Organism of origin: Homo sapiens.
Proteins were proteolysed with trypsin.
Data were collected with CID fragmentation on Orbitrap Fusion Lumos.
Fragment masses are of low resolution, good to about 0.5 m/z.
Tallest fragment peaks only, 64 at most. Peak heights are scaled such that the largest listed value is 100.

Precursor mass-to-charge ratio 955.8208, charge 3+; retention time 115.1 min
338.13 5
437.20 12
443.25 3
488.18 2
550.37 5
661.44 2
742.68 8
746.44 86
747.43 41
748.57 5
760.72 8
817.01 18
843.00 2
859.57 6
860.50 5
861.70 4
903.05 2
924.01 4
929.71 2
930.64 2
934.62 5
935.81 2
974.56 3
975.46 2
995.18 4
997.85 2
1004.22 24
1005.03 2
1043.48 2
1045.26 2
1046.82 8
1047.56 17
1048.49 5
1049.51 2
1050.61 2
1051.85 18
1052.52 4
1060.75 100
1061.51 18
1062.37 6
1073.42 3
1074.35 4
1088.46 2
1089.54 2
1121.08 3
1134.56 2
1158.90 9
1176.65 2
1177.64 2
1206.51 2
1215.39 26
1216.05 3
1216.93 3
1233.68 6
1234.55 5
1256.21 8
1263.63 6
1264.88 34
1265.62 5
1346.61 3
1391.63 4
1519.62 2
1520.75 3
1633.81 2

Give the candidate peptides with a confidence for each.
#1 (+229.16)-AAASMGDTLSEQQLGDSDIPVIVYR (confidence 0.99)

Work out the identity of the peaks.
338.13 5 y2+
437.20 12 y3+
443.25 3 b3+
488.18 2 ?
550.37 5 y4+
661.44 2 b5+
742.68 8 ?
746.44 86 y6+
747.43 41 y6+ 13C
748.57 5 ?
760.72 8 ?
817.01 18 b14++
843.00 2 ?
859.57 6 y7+
860.50 5 ?
861.70 4 ?
903.05 2 b16++
924.01 4 ?
929.71 2 ?
930.64 2 ?
934.62 5 ?
935.81 2 ?
974.56 3 y8+
975.46 2 y8+ 13C
995.18 4 ?
997.85 2 ?
1004.22 24 b18++
1005.03 2 ?
1043.48 2 ?
1045.26 2 ?
1046.82 8 ?
1047.56 17 b9+
1048.49 5 b9+ 13C
1049.51 2 ?
1050.61 2 ?
1051.85 18 b19-H2O++
1052.52 4 ?
1060.75 100 b19++
1061.51 18 ?
1062.37 6 ?
1073.42 3 ?
1074.35 4 ?
1088.46 2 ?
1089.54 2 ?
1121.08 3 ?
1134.56 2 b10+
1158.90 9 b21++
1176.65 2 y10+
1177.64 2 ?
1206.51 2 ?
1215.39 26 b22++
1216.05 3 ?
1216.93 3 ?
1233.68 6 y11+
1234.55 5 y11+ 13C
1256.21 8 ?
1263.63 6 b11+
1264.88 34 b23++
1265.62 5 ?
1346.61 3 ?
1391.63 4 b12+
1519.62 2 b13+
1520.75 3 ?
1633.81 2 ?

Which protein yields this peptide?
Arf-GAP with Rho-GAP domain, ANK repeat and PH domain-containing protein 1 (ARAP1, Q96P48), residues 952 to 976.

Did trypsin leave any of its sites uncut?
None.

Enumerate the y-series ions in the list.
y2, y3, y4, y6, y7, y8, y10 and y11.

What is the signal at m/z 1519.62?
m/z 1519.62 corresponds to b13+, i.e. the first 13 residues (AAASMGDTLSEQQ), charge 1+.